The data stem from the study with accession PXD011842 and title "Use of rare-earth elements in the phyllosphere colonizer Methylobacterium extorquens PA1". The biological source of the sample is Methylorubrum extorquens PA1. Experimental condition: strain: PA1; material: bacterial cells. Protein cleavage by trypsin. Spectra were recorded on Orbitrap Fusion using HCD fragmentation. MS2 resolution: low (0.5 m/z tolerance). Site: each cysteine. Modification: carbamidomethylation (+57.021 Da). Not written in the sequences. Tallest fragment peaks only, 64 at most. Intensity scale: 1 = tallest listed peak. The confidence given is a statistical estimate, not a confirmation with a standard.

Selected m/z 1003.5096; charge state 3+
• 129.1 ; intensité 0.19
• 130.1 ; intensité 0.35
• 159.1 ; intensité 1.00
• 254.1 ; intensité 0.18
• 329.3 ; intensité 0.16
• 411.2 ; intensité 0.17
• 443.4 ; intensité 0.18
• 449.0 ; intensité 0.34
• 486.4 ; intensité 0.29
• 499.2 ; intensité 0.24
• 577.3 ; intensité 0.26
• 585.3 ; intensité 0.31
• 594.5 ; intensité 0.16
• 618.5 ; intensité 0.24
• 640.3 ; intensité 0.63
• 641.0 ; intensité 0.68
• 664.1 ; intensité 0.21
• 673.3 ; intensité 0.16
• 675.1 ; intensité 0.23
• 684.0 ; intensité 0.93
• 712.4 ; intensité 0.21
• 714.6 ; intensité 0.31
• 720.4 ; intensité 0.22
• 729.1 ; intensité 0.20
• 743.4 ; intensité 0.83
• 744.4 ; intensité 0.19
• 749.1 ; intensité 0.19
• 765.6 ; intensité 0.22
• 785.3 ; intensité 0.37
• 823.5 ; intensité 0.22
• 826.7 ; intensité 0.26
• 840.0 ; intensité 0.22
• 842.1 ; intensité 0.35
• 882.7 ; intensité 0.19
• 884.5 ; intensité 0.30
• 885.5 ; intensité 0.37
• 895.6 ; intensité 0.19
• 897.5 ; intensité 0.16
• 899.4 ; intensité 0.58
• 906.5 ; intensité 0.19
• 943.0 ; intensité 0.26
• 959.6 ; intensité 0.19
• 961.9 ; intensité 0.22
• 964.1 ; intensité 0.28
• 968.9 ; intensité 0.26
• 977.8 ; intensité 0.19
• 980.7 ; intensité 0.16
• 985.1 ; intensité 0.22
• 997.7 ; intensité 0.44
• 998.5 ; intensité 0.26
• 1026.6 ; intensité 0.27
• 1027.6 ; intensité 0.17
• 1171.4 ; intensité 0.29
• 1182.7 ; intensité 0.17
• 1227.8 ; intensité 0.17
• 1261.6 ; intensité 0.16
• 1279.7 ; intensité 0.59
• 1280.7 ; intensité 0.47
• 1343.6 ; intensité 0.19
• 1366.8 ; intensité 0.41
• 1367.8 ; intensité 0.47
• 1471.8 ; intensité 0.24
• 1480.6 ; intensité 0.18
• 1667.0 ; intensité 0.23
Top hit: unknown
Neutral mass: 3007.507 Da